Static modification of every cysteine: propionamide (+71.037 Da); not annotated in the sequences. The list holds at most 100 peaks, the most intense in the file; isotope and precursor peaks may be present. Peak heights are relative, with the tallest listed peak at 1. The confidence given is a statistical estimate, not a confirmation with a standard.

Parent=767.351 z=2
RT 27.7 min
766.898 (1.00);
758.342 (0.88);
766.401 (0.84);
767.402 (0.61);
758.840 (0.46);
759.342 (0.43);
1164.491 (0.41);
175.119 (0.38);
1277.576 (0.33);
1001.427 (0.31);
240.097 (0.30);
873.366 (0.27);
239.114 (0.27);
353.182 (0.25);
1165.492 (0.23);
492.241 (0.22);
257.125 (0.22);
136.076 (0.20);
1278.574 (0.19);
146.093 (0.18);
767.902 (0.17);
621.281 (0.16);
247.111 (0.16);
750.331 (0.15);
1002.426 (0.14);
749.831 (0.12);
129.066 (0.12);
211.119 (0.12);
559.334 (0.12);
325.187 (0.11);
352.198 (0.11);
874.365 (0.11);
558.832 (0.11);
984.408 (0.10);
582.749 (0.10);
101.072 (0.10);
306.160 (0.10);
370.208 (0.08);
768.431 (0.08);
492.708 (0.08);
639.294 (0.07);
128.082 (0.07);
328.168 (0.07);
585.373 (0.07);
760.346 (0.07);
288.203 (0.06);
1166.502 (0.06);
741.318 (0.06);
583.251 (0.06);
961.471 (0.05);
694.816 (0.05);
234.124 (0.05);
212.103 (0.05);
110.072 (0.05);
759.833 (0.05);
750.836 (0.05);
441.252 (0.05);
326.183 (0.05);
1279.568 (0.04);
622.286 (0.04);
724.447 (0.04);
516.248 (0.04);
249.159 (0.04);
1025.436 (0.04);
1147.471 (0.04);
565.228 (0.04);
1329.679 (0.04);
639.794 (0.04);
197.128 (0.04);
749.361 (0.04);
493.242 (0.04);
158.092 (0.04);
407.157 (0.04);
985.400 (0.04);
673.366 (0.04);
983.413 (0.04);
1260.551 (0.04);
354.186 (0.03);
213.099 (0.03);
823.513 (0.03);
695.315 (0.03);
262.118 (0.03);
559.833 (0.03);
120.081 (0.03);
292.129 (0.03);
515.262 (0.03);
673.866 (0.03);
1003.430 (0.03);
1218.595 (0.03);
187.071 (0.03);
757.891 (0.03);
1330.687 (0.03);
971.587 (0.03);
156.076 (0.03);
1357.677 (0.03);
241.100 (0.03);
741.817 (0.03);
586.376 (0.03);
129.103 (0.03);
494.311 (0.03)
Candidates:
1. QQLYQDHEWMR (prob. 99%)
Modifications: none
Formula: C67H96N20O20S
Calculated mass: 1532.6830 Da
Intensity explained: 54%
Cleavages seen: 9 of 10
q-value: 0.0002
Observed mass: 1532.687 Da
Stretches of unproven order: none
Ion assignments: 175.119 [y1]; 306.160 [y2]; 492.241 [y3]; 621.281 [y4]; 758.342 [y5]; 873.366 [y6]; 1001.427 [y7]; 1164.491 [y8]; 582.749 [y8++]; 1277.576 [y9]; 639.294 [y9++]; 257.125 [b2]; 370.208 [b3]; 158.092 [y1-NH3]; 741.318 [y5-NH3]; 983.413 [y7-H2O]; 984.408 [y7-NH3]; 492.708 [y7-NH3++]; 1147.471 [y8-NH3]; 1260.551 [y9-NH3]; 239.114 [b2-H2O]; 240.097 [b2-NH3]; 352.198 [b3-H2O]; 353.182 [b3-NH3]; 515.262 [b4-H2O]; 516.248 [b4-NH3]; 1025.436 [b8-NH3]; 101.072 [a1]; 292.129 [internal YQ]; 407.157 [internal YQD]; 110.072 [Imm-H]; 136.076 [Imm-Y]; 241.100 [b2-NH3 M+1]; 354.186 [b3-NH3 M+1]; 493.242 [y3 M+1]; 583.251 [y8++ M+1]; 622.286 [y4 M+1]; 639.794 [y9++ M+1]; 759.342 [y5 M+1]; 760.346 [y5 M+2]; 874.365 [y6 M+1]; 1002.426 [y7 M+1]; 1003.430 [y7 M+2]; 1165.492 [y8 M+1]; 1166.502 [y8 M+2]; 1278.574 [y9 M+1]; 1279.568 [y9 M+2]

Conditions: Digestion of the proteins employed trypsin. MS instrument: Q Exactive.